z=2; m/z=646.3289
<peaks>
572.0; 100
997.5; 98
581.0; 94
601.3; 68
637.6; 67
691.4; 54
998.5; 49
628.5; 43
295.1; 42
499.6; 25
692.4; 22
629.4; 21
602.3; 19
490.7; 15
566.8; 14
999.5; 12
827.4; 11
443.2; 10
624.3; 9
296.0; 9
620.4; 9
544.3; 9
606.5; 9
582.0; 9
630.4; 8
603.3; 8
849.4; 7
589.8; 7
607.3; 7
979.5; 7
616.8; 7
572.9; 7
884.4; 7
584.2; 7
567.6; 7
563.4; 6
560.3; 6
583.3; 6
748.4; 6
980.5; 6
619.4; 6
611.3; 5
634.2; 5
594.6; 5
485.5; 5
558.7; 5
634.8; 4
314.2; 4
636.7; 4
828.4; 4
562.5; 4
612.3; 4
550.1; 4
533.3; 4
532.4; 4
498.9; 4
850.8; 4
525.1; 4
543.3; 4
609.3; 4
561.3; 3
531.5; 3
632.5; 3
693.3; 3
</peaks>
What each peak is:
- 295.1: y2 +YL
- 691.4: y6
- 849.4: y8 +GT
- 314.2: b2 +(cam)-KQ
- 443.2: b3 +E
- 601.3: b5 +GT
- 827.4: b7 +PE
- 884.4: b8 +G
- 997.5: b9 +L
- 581.0: b10++ +Y
- 583.3: b5-H2O
- 584.2: b5-NH3
- 979.5: b9-H2O
- 637.6: prec-H2O++
- 602.3: b5 M+1
- 692.4: y6 M+1
- 828.4: b7 M+1
- 998.5: b9 M+1
Call: (cam)-KQEGTPEGLYL (0.60); or K(cam)QEGTPEGLYL (0.10); or anything else (0.30)
Same sequence; the site is what is uncertain.

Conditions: Taxon: Mus musculus. FLAG immunopurification from whole cell extracts, SDS-PAGE with silver staining, shotgun LC-MS/MS on an LTQ Orbitrap. Sample details: strain: Neuro2A; material: cells; extract: FLAG immunoprecipitate. Proteins were subjected to digestion with trypsin. The instrument was LTQ Orbitrap. Low-resolution MS/MS; allow 0.5 m/z on fragment masses.